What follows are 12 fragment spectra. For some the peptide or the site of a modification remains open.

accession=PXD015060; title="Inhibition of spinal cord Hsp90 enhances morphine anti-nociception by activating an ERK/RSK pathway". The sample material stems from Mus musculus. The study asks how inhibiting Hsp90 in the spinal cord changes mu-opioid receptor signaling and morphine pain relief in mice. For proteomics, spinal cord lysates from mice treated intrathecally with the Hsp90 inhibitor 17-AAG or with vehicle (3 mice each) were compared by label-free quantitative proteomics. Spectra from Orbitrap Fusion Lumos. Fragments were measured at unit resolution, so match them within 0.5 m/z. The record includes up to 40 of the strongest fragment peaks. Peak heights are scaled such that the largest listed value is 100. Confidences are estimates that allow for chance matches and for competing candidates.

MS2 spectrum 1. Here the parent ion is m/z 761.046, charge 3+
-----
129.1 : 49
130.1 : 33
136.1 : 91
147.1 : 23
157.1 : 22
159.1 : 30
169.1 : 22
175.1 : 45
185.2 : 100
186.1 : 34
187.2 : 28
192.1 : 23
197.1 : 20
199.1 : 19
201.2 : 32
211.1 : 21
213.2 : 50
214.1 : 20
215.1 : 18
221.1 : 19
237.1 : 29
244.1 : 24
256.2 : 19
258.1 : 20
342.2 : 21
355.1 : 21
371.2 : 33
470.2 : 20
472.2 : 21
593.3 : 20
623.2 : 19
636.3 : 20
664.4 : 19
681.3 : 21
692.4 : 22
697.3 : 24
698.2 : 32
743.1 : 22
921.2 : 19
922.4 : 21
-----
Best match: none found

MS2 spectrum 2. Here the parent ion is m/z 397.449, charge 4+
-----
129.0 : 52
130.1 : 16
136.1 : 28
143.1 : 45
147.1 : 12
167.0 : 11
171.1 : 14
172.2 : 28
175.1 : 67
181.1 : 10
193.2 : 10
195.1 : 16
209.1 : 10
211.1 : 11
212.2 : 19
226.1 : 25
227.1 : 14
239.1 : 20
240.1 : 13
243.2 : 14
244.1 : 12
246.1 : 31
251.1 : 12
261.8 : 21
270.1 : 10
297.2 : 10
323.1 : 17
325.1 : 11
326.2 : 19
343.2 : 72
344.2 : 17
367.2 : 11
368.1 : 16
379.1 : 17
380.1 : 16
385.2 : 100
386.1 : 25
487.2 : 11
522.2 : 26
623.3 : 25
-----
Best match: AANKT[Phospho]PPKSPGDPAR
Assignment confidence: 0.70
Other contenders: AANKTPPKS[Phospho]PGDPAR (prob. 0.25)
Localization is not certain.
Species: Mus musculus
What each peak is (best match): y1 at 175.1, y2 at 246.1, y3 at 343.2, b2 at 143.1, b3^2+ at 129.0, b4 at 385.2, b4^2+ at 193.2, b3-H2O at 239.1, b4-H2O at 367.2, y3-NH3 or b9^3+ at 326.2, b4 M+1 at 386.1

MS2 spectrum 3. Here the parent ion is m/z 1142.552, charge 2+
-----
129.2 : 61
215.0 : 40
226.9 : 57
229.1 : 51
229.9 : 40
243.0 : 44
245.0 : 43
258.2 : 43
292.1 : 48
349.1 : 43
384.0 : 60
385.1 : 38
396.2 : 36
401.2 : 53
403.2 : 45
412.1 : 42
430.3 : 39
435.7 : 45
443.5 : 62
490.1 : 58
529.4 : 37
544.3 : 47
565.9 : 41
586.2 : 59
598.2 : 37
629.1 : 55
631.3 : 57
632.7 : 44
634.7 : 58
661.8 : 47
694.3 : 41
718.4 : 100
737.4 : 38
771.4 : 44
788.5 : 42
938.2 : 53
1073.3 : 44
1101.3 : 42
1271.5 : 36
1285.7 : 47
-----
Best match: no confident match

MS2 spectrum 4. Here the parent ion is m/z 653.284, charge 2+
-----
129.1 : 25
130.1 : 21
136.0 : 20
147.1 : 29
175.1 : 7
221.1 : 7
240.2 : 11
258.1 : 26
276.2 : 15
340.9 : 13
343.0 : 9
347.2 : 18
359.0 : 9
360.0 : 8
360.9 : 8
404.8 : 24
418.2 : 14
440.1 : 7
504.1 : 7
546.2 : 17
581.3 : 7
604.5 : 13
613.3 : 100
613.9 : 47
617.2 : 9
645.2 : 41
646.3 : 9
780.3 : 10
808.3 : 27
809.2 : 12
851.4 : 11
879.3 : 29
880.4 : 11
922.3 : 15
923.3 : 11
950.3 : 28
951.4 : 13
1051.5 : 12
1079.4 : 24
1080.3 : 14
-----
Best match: unassigned

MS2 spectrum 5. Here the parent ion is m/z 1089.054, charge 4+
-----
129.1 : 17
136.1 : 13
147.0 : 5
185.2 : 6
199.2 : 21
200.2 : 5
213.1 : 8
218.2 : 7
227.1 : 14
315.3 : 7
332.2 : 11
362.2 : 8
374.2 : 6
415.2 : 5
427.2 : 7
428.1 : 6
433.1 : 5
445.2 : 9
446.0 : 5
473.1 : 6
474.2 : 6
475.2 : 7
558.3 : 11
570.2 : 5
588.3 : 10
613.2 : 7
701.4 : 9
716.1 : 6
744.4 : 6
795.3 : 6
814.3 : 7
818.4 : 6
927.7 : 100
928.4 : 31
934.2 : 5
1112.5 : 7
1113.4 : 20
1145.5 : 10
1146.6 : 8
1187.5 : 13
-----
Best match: unassigned

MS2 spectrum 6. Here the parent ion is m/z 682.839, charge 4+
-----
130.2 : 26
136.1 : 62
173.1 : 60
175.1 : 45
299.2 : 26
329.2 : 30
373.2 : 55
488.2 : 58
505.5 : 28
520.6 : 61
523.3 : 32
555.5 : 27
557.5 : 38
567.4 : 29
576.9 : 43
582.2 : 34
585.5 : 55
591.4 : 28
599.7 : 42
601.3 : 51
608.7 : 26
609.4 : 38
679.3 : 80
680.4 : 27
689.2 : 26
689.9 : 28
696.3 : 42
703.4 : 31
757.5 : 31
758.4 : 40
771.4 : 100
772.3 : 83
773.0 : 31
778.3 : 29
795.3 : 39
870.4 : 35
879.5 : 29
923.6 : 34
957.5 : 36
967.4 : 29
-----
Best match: not identified

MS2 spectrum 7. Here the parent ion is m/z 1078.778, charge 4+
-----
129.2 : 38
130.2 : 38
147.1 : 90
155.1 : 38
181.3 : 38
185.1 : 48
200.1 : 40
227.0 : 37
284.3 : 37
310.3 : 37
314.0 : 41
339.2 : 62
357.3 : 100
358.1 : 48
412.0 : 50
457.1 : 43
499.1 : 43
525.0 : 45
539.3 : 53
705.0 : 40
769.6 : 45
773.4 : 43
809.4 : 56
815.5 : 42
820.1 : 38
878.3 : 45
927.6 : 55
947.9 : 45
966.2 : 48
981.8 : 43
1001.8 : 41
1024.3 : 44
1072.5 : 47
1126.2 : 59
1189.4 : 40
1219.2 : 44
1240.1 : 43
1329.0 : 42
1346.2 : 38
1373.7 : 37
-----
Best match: unidentified

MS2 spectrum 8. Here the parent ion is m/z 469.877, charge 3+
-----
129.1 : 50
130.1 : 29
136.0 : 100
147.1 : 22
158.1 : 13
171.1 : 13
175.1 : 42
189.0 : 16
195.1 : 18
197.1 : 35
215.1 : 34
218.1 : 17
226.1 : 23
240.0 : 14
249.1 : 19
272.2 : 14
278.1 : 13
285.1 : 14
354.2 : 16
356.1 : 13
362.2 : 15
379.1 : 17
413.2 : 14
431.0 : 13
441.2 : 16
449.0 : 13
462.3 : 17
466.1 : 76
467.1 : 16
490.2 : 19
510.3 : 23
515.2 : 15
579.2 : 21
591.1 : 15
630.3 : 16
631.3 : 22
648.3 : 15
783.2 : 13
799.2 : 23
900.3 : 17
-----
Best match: no confident match

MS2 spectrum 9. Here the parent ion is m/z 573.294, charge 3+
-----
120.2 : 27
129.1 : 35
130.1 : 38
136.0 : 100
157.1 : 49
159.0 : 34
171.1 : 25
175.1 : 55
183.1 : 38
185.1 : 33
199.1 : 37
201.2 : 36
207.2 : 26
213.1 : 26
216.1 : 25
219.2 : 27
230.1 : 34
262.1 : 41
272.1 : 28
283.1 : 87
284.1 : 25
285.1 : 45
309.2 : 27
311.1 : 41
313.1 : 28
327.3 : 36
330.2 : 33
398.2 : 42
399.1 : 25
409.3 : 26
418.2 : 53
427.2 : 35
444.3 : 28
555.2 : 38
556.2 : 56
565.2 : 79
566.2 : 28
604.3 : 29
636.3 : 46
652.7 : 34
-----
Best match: IAQTPVRSDPSLT[Phospho]PR
Assignment confidence: 0.60
Other contenders: IAQTPVRSDPS[Phospho]LTPR (prob. 0.25); IAQTPVRS[Phospho]DPSLTPR (prob. 0.10)
Localization is not certain.
Species: Mus musculus
What each peak is (best match): y1 at 175.1, y2 at 272.1, y10^2+ at 604.3, y11^2+ at 652.7, b2 at 185.1, b3 at 313.1, b8^2+ at 427.2, a3 at 285.1, a2 or y1-H2O at 157.1

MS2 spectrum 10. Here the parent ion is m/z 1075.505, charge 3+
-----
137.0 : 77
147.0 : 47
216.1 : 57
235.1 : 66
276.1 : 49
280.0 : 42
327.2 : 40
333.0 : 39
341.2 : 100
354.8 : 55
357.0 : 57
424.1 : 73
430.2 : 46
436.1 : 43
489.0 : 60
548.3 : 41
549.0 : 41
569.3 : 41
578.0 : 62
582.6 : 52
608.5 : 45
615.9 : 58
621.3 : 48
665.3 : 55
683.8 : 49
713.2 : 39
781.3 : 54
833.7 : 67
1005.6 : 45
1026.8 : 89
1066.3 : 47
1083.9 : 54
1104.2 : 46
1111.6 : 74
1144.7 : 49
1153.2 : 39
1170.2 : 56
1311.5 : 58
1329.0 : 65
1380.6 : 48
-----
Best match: no confident match

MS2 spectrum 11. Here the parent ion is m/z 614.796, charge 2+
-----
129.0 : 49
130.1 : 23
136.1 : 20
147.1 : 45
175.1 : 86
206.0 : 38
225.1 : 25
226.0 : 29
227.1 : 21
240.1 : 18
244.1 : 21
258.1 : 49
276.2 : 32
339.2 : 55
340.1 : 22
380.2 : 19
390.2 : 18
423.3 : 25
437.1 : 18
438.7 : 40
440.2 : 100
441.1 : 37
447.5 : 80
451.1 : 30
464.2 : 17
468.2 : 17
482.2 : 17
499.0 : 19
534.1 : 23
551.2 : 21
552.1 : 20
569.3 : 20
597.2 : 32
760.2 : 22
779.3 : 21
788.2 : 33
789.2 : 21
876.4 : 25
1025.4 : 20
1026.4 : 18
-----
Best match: KPLVLS[Phospho]APS[Phospho]R selected as M+1
Assignment confidence: 0.80
Other contenders: EPGT[Phospho]LVYIEK (prob. 0.05)
What each peak is (best match): y1 at 175.1, b2 at 226.0, b3 at 339.2, b5 at 551.2, b5^2+ at 276.2, y2-H3PO4 at 244.1, a9 at 1025.4

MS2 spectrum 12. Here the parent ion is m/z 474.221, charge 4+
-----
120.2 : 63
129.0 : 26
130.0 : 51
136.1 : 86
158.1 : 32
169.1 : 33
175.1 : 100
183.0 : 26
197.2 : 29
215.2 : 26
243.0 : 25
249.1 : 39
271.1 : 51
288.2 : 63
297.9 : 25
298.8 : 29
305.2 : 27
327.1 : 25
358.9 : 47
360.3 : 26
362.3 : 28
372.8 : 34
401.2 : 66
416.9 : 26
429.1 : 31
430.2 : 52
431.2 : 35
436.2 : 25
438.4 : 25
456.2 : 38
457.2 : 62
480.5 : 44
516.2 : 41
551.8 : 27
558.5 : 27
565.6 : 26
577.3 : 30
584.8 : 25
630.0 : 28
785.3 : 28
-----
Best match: no confident match